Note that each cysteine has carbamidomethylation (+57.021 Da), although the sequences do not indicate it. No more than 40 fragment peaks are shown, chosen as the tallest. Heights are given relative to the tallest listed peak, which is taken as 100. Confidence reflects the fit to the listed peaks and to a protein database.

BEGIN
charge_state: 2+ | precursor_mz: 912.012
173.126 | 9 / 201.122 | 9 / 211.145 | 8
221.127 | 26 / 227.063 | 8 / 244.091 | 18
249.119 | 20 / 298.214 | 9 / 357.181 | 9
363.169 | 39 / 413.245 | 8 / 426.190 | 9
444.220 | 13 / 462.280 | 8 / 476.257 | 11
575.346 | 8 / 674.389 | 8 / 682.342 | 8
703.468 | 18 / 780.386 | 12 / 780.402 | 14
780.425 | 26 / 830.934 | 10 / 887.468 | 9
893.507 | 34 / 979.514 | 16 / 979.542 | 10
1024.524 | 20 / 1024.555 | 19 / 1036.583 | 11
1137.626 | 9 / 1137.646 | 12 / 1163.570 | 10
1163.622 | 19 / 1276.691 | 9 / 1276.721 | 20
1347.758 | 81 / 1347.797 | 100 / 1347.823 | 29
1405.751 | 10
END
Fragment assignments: 780.402 y8; 893.507 y9 +L; 1024.524 y10 +M; 1137.626 y11 +L; 1347.758 y13 +PL; 674.389 y13^2; 249.119 b2 +TF; 363.169 b3 +N; 476.257 b4 +L; 221.127 a2
Peptide candidates:
#1 TFNLPLLMLGGGGYTIR - 90%
PTMs: none
Calculated mass: 1821.9811 Da
Matched intensity: 36%
Cleavages seen: 7 of 16
Source protein: Histone deacetylase 2 (HDAC2, Q92769)
Protein positions: 291-307
Organism: Homo sapiens
Precursor neutral mass: 1822.009 Da
Stretches of unproven order: T1-F2, P5-L6, G10-R17

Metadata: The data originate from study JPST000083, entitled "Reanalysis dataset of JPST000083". Taxonomy: Homo sapiens. The sample: strain: 414C2 induced pluripotent stem cell line; material: cells. The proteins were cleaved with trypsin. Source instrument: TripleTOF 5600.